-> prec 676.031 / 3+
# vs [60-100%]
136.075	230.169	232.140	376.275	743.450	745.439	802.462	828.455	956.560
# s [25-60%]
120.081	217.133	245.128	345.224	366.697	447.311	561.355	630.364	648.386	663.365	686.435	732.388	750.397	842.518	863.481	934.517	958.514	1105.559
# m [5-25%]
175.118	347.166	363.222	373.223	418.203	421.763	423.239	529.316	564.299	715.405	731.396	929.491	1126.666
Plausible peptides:
* [+229.1629]-NYGVSLAYTPTVLAN[+0.9840]GR (99%)
Elemental formula: C88[13C]4H145N22[15N]O28
Matched intensity: 38%
Backbone bonds with an ion: 11 of 16
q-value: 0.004
Order not fixed by the main ion series: N1-G3, Y8-T9, T11-L13
What each peak is:
136.08  imm Y
175.12  y1
230.17  tag ion
232.14  y2
347.17  y3
418.20  y4
564.30  b3
663.37  b4
731.40  y7
732.39  b5-H2O
750.40  b5
828.46  y8
863.48  b6
934.52  b7

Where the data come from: The sample is from Qipengyuania flava. Digestion enzyme: trypsin. Note that the data were acquired on Q Exactive Plus with HCD fragmentation.